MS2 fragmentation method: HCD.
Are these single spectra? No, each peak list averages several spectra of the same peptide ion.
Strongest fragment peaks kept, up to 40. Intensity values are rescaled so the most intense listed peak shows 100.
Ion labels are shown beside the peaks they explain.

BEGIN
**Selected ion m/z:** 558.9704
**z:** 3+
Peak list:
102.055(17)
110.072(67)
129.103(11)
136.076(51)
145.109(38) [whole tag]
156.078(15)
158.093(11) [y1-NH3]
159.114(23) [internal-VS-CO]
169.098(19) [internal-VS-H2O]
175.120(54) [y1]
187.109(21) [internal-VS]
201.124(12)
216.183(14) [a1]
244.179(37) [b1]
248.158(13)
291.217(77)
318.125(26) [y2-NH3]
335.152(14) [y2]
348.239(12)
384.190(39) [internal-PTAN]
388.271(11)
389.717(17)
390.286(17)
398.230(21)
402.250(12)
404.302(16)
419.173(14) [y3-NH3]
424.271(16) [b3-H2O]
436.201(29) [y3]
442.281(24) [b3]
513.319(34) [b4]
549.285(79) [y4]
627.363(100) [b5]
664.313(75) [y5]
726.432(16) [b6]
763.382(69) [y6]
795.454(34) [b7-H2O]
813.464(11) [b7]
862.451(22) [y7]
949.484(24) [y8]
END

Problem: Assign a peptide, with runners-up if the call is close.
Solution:
* [+144.1021]-VPTANVSVVDLTC[+57.0215]R, 99%